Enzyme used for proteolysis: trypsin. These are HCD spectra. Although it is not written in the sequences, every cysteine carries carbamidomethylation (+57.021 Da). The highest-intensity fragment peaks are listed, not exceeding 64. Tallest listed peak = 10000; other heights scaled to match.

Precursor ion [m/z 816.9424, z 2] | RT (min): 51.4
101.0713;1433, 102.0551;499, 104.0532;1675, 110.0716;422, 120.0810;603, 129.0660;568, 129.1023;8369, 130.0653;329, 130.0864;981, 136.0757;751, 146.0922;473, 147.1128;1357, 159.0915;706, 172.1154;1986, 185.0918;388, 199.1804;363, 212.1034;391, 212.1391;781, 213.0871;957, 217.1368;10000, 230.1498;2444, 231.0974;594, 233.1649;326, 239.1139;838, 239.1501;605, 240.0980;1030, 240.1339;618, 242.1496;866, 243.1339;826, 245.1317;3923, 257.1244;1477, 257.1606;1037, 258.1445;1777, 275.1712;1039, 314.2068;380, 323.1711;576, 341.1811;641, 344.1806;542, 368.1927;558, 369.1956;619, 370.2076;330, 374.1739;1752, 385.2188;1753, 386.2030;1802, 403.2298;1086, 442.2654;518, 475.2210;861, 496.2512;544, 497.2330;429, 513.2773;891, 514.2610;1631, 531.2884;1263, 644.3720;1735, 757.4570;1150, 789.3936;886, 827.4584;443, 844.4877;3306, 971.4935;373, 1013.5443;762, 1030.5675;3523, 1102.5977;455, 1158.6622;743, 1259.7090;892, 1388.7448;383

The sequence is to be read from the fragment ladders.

A neutral mass of 1631.870 Da follows from the precursor at m/z 816.9424 with charge 2+.

Take water plus a proton (19.018) as the start and read the y series from the C-terminus:
y1 147.1128: +128.0950 = K
y2 275.1712: +128.0584 = Q
y3 403.2298: +128.0586 = Q
y4 531.2884: +128.0586 = Q
y5 644.3720: +113.0836 = L/I
y6 757.4570: +113.0850 = L/I
y7 844.4877: +87.0307 = S
y8 1030.5675: +186.0798 = W
y9 1158.6622: +128.0947 = K
y10 1259.7090: +101.0468 = T
y11 1388.7448: +129.0358 = E
Gap between the last y ion and the whole peptide (MH+): 244.13 = a gap (could be F + P, or L/I + M, in either order)

The b series is read from the N-terminus and starts from a proton (1.007):
b2 245.1317: +244.1244 = a gap (could be F + P, or L/I + M, in either order)
b3 374.1739: +129.0422 = E
b4 475.2210: +101.0471 = T
b6 789.3936: +314.1726 = a gap (could be K + W, in either order)
b 1102.5977: +313.2041 = a stretch of undetermined residues

That gives (244.1244 Da)ETKWSLLQQQK; these steps do not settle the rest. L is written for L/I.

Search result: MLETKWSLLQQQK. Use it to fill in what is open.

244.1244 = ML (calculated 244.125)
Total: 1631.871 Da calculated, 1631.870 Da from the precursor.

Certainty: 0.99
Peak assignments:
217.1368,a(2)
129.1023,y(1)-H2O
245.1317,b(2)
1030.5675,y(8)
844.4877,y(7)
230.1498,int(TK)
386.2030,y(3)-NH3
258.1445,y(2)-NH3
385.2188,y(3)-H2O
374.1739,b(3)
644.3720,y(5)
104.0532,immonium M
514.2610,y(4)-NH3
257.1244,int(QQ)
101.0713,immonium Q
147.1128,y(1)
531.2884,y(4)
757.4570,y(6)
403.2298,y(3)
275.1712,y(2)
257.1606,y(2)-H2O
130.0864,y(1)-NH3
213.0871,int(ET-H2O)
1259.7090,y(10)
513.2773,y(4)-H2O
789.3936,b(6)
242.1496,int(LQ)
475.2210,b(4)
243.1339,int(LE)
212.1391,int(TK-H2O)
1013.5443,y(8)-NH3
1158.6622,y(9)
159.0915,immonium W
231.0974,int(ET)
344.1806,int(LET)
442.2654,int(SLLQ)
102.0551,immonium E
1102.5977,b(9)
827.4584,y(7)-NH3
1388.7448,y(11)
314.2068,int(SLL)
971.4935,b(8)-H2O
370.2076,int(LQQ)